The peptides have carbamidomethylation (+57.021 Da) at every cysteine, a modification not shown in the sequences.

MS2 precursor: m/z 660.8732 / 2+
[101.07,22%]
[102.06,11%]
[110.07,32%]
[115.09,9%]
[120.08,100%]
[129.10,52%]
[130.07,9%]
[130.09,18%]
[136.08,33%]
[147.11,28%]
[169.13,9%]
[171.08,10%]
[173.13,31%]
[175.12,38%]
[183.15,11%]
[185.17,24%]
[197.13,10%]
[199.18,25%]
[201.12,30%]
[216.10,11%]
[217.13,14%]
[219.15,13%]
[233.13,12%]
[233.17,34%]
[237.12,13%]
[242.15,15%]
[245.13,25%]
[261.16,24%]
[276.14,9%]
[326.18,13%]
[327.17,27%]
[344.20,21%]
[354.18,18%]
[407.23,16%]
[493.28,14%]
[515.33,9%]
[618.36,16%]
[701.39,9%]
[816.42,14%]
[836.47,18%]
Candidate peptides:
#1 QSGVIPFVFQAK (90%)
Theoretical neutral mass: 1319.7238 Da
Intensity explained: 39%
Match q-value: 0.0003
Source protein: Collagen type VI alpha 3 chain (COL6A3, A0A286XZP1)
Location: 331-342
Organism: Cavia porcellus
Order not shown by the fragments: Q1-S2, G3-I5, P6-V8, F9-A11
Ion assignments: {"147.11": "y1", "493.28": "y4", "836.47": "y7", "216.10": "b2", "129.10": "y1-H2O", "130.09": "y1-NH3", "201.12": "y2-NH3", "354.18": "b4-H2O", "101.07": "a1", "344.20": "internal PFV", "120.08": "imm F"}

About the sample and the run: The study covers Rattus norvegicus and Cavia porcellus. Sample conditions: run type: fraction series; material: cochlea (whole tissue); health: healthy; extract: SDS-PAGE in-gel trypsin digest; fraction: gel slice 2. Proteolysis: trypsin. Data were collected with HCD fragmentation on Q Exactive.